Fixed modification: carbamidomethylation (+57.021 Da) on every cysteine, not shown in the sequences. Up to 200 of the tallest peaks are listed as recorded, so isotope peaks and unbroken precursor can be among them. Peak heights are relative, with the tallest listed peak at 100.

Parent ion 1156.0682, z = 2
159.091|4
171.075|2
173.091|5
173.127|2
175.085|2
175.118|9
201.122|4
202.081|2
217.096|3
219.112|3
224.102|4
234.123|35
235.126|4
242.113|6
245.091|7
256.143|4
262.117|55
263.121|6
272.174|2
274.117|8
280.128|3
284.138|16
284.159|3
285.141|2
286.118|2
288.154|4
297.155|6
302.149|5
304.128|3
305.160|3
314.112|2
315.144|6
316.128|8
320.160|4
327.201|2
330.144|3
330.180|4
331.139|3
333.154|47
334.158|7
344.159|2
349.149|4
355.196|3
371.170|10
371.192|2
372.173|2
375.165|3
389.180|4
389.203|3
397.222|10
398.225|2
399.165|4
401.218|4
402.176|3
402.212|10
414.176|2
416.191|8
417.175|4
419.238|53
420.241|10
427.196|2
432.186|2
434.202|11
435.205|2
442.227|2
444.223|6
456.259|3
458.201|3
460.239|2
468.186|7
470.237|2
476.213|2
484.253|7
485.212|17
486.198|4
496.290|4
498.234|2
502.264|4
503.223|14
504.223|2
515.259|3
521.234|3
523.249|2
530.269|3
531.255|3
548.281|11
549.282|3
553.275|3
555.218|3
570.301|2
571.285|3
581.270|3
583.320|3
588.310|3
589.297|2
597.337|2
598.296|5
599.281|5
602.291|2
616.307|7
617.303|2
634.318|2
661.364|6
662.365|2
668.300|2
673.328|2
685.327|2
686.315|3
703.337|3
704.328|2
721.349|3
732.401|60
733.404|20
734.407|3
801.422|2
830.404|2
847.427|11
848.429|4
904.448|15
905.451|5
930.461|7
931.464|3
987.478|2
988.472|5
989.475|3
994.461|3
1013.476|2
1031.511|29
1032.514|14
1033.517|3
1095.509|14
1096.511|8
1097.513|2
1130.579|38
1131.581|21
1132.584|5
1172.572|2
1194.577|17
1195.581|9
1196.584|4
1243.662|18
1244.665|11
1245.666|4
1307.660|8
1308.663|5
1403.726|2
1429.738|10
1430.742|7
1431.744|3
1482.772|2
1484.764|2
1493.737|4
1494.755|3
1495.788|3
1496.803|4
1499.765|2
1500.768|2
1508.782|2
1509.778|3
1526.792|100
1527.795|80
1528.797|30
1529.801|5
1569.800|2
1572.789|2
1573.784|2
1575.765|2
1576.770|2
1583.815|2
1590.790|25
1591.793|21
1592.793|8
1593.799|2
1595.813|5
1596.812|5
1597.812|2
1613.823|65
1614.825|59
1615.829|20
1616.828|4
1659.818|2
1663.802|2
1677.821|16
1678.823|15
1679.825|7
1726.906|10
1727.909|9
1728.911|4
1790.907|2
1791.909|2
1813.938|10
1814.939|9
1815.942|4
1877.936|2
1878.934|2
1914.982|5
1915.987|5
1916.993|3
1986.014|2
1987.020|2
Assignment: NFATSISPWIVTM[Oxidation]DALEPFR
Certainty: 0.99
Other contenders: nothing close
PTMs: oxidation on M13; Monoisotopic mass: 2310.1355 Da; Share of listed intensity explained: 82%; Bond coverage: 17 of 19; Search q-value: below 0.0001; Source protein: fumarylacetoacetase (Fjoh_3411, A5FED7); Location: 263-282; Species: Flavobacterium johnsoniae; Order not shown by the fragments: N1-F2, P18-F19
Fragment ions:
y1+	175.118
y3+	419.238
y4+	548.281
y5+	661.364
y6+	732.401
y7+	847.427
y8+	994.461
y9+	1095.509
y10+	1194.577
y11+	1307.660
y12+	1493.737
y13+	1590.790
y14+	1677.821
y15+	1790.907
y16+	1877.936
b2+	262.117
b3+	333.154
b4+	434.202
b5+	521.234
b6+	634.318
b7+	721.349
y3-NH3+	402.212
y4-H2O+	530.269
y4-NH3+	531.255
y7-NH3+	830.404
y9-CH4SO+	1031.511
y10-CH4SO+	1130.579
y11-CH4SO+	1243.662
y12-CH4SO+	1429.738
y13-CH4SO+	1526.792
y13-H2O+	1572.789
y14-CH4SO+	1613.823
y14-H2O+	1659.818
y15-CH4SO+	1726.906
y16-CH4SO+	1813.938
y16-H2O++	930.461
y17-CH4SO+	1914.982
y18-CH4SO+	1986.014
b2-NH3+	245.091
b3-H2O+	315.144
b3-NH3+	316.128
b4-H2O+	416.191
b4-NH3+	417.175
b5-H2O+	503.223
b6-H2O+	616.307
b7-H2O+	703.337
b7-NH3+	704.328
a2+	234.123
a3+	305.160
internal AT	173.091
internal SI-CO	173.127
internal SI	201.122
internal FA	219.112
internal PW-CO	256.143
internal PW	284.138
internal SIS	288.154
internal FAT-H2O	302.149
internal FAT	320.160
internal SPW	371.170
internal TSIS	389.203
internal PWI	397.222
internal ISPW	484.253
internal PWIV	496.290
internal PWIVT	597.337
imm(W)	159.091
a2+ 13C	235.126
b2+ 13C	263.121
internal PW 13C	285.141
b3+ 13C	334.158
internal SPW 13C	372.173
internal PWI 13C	398.225
y3+ 13C	420.241
b4+ 13C	435.205
b5-H2O+ 13C	504.223
y4+ 13C	549.282
y5+ 13C	662.365
y6+ 13C	733.404
y6+ 13C2	734.407
y7+ 13C	848.429
y9-CH4SO+ 13C	1032.514
y9-CH4SO+ 13C2	1033.517
y9+ 13C	1096.511
y9+ 13C2	1097.513
y10-CH4SO+ 13C	1131.581
y10-CH4SO+ 13C2	1132.584
y10+ 13C	1195.581
y10+ 13C2	1196.584
y11-CH4SO+ 13C	1244.665
y11-CH4SO+ 13C2	1245.666
y11+ 13C	1308.663
y12-CH4SO+ 13C	1430.742
y12-CH4SO+ 13C2	1431.744
y13-CH4SO+ 13C	1527.795
y13-CH4SO+ 13C2	1528.797
y13-CH4SO+ 13C3	1529.801
y13-H2O+ 13C	1573.784
y13+ 13C	1591.793
y13+ 13C2	1592.793
y13+ 13C3	1593.799
y14-CH4SO+ 13C	1614.825
y14-CH4SO+ 13C2	1615.829
y14-CH4SO+ 13C3	1616.828
y14+ 13C	1678.823
y14+ 13C2	1679.825
y15-CH4SO+ 13C	1727.909
y15-CH4SO+ 13C2	1728.911
y15+ 13C	1791.909
y16-CH4SO+ 13C	1814.939
y16-CH4SO+ 13C2	1815.942
y16+ 13C	1878.934
y17-CH4SO+ 13C	1915.987
y17-CH4SO+ 13C2	1916.993
y18-CH4SO+ 13C	1987.020

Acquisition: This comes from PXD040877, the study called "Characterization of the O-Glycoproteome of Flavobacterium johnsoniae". Sample source (organism): Flavobacterium johnsoniae UW101. Sample details: strain: UW101; material: soluble fraction; extract: SDS-PAGE gel bands, trypsin digest. The peptides result from digestion with trypsin. MS/MS acquired on Orbitrap Fusion Lumos.